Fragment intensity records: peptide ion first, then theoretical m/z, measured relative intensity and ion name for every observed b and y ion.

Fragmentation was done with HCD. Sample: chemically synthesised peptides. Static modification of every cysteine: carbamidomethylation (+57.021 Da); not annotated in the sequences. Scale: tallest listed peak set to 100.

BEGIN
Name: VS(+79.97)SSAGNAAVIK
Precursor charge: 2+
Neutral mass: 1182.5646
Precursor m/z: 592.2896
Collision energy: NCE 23
m/z                RelativeIntensity  Ion
147.113            29                 y(1)
260.197            39                 y(2)
267.074            38                 b(2)
354.106            5                  b(3)
359.265            13                 y(3)
430.302            16                 y(4)
441.138            9                  b(4)
459.256            7                  y(10)^2+
501.340            13                 y(5)
512.175            9                  b(5)
615.382            18                 y(6)
672.404            100                y(7)
743.441            53                 y(8)
830.473            46                 y(9)
917.505            58                 y(10)
924.382            5                  b(10)
1037.466           6                  b(11)
1084.503           18                 y(11)
END

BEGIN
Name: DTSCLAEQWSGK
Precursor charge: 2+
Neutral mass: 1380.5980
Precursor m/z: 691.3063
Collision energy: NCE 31
m/z                RelativeIntensity  Ion
147.113            8                  y(1)
204.134            15                 y(2)
217.082            20                 b(2)
291.166            34                 y(3)
464.145            6                  b(4)
477.246            30                 y(4)
539.753            3                  y(9)^2+
577.229            3                  b(5)
605.304            19                 y(5)
648.266            4                  b(6)
734.347            39                 y(6)
777.308            1                  b(7)
805.384            100                y(7)
918.468            52                 y(8)
1078.499           21                 y(9)
1165.531           20                 y(10)
END

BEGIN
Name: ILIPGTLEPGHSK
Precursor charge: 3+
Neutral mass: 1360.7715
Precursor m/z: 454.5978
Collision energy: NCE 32
m/z                RelativeIntensity  Ion
147.113            3                  y(1)
227.175            72                 b(2)
234.145            12                 y(2)
263.143            15                 y(5)^2+
340.259            5                  b(3)
371.204            10                 y(3)
428.225            9                  y(4)
434.730            1                  y(8)^2+
463.241            2                  y(9)^2+
511.767            64                 y(10)^2+
525.278            100                y(5)
568.309            6                  y(11)^2+
595.381            7                  b(6)
654.321            13                 y(6)
767.405            8                  y(7)
868.452            8                  y(8)
925.474            19                 y(9)
1022.527           7                  y(10)
END

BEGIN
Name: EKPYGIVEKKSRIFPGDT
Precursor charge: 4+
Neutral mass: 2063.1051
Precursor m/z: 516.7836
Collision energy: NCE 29
m/z                RelativeIntensity  Ion
120.066            100                y(1)
235.092            13                 y(2)
258.145            5                  b(2)
389.167            6                  y(4)
516.291            24                 y(14)^3+
559.323            4                  b(14)^3+
574.825            2                  y(10)^2+
575.282            4                  b(5)
602.996            11                 y(16)^3+
610.681            10                 b(16)^3+
630.353            5                  b(11)^2+
639.346            2                  y(11)^2+
645.695            2                  y(17)^3+
649.023            20                 b(17)^3+
688.366            4                  b(6)
688.880            5                  y(12)^2+
773.933            2                  y(14)^2+
838.480            1                  b(14)^2+
855.465            1                  y(15)^2+
915.517            2                  b(16)^2+
END

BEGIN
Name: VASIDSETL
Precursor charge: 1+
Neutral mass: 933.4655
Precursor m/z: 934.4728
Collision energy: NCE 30
m/z                RelativeIntensity  Ion
132.102            5                  y(1)
171.113            44                 b(2)
233.150            40                 y(2)
258.145            100                b(3)
362.192            5                  y(3)
371.229            12                 b(4)
449.224            4                  y(4)
486.256            42                 b(5)
564.251            7                  y(5)
573.288            11                 b(6)
702.330            11                 b(7)
803.378            12                 b(8)
END

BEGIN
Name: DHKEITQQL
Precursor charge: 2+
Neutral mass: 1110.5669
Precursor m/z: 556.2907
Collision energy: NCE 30
m/z                RelativeIntensity  Ion
132.102            20                 y(1)
253.093            100                b(2)
260.160            67                 y(2)
381.188            20                 b(3)
388.219            7                  y(3)
426.714            47                 b(7)^2+
489.267            13                 y(4)
490.743            80                 b(8)^2+
498.777            7                  y(8)^2+
510.231            40                 b(4)
623.315            60                 b(5)
724.362            33                 b(6)
852.421            67                 b(7)
859.488            27                 y(7)
980.480            13                 b(8)
END

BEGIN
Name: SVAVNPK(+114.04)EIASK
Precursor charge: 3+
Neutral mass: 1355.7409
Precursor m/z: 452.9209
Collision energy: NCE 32
m/z                RelativeIntensity  Ion
147.113            14                 y(1)
187.108            41                 b(2)
234.145            20                 y(2)
258.145            16                 b(3)
305.182            20                 y(3)
357.213            3                  b(4)
395.227            2                  y(6)^2+
418.266            12                 y(4)
443.753            100                y(7)^2+
470.248            3                  b(8)^2+
500.775            24                 y(8)^2+
547.309            26                 y(5)
550.309            2                  y(9)^2+
585.828            2                  y(10)^2+
789.446            9                  y(6)
886.499            80                 y(7)
1000.542           29                 y(8)
END

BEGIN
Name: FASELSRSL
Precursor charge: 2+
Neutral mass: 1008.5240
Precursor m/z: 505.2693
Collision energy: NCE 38
m/z                RelativeIntensity  Ion
132.102            4                  y(1)
219.113            37                 b(2)
219.134            4                  y(2)
306.145            6                  b(3)
375.235            8                  y(3)
462.267            48                 y(4)
575.351            71                 y(5)
704.394            25                 y(6)
791.426            100                y(7)
862.463            46                 y(8)
END

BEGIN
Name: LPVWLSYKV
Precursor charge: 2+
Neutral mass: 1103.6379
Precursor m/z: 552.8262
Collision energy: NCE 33
m/z                RelativeIntensity  Ion
118.086            5                  y(1)
211.144            37                 b(2)
246.181            22                 y(2)
310.213            12                 b(3)
409.245            11                 y(3)
496.292            100                b(4)
609.361            30                 y(5)
795.440            77                 y(6)
859.471            2                  b(7)
894.508            39                 y(7)
991.561            26                 y(8)
END

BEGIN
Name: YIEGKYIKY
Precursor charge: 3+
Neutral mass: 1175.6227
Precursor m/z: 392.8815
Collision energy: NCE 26
m/z                RelativeIntensity  Ion
182.081            68                 y(1)
277.155            16                 b(2)
310.176            45                 y(2)
386.224            30                 y(6)^2+
423.260            20                 y(3)
450.745            80                 y(7)^2+
507.287            100                y(8)^2+
586.324            20                 y(4)
591.314            21                 b(5)
771.440            32                 y(6)
900.483            26                 y(7)
END

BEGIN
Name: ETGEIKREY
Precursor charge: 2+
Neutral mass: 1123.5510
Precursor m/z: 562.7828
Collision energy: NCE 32
m/z                RelativeIntensity  Ion
182.081            10                 y(1)
231.098            13                 b(2)
288.119            12                 b(3)
354.706            13                 y(5)^2+
407.725            9                  b(7)^2+
417.162            10                 b(4)
419.227            6                  y(6)^2+
447.738            59                 y(7)^2+
467.225            39                 y(3)
472.246            53                 b(8)^2+
498.261            62                 y(8)^2+
595.320            86                 y(4)
708.404            69                 y(5)
837.446            18                 y(6)
894.468            100                y(7)
995.516            9                  y(8)
END

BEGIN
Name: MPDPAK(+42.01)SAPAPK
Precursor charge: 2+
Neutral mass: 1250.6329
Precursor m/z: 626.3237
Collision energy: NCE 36
m/z                RelativeIntensity  Ion
147.113            17                 y(1)
229.101            13                 b(2)
244.166            100                y(2)
315.203            7                  y(3)
341.665            2                  b(6)^2+
344.127            39                 b(3)
406.237            1                  y(8)^2+
412.255            55                 y(4)
441.180            1                  b(4)
454.764            94                 y(9)^2+
483.293            17                 y(5)
512.217            3                  b(5)
560.803            19                 y(11)^2+
570.325            34                 y(6)
682.323            5                  b(6)
740.430            25                 y(7)
769.355            2                  b(7)
811.467            24                 y(8)
840.392            6                  b(8)
908.520            95                 y(9)
1008.482           3                  b(10)
1023.547           27                 y(10)
1120.600           14                 y(11)
END

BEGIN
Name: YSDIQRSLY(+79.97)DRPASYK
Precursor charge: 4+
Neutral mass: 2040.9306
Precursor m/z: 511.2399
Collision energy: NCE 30
m/z                RelativeIntensity  Ion
147.113            7                  y(1)
251.103            5                  b(2)
310.176            2                  y(2)
361.203            3                  y(6)^2+
366.130            2                  b(3)
479.229            3                  y(11)^3+
521.915            3                  y(12)^3+
540.232            1                  y(8)^2+
559.610            15                 y(13)^3+
565.298            3                  y(5)
596.774            1                  y(9)^2+
597.952            42                 y(14)^3+
626.963            100                y(15)^3+
640.290            3                  y(10)^2+
782.369            2                  y(12)^2+
823.372            2                  b(13)^2+
836.426            1                  y(7)
838.911            1                  y(13)^2+
866.888            6                  b(14)^2+
END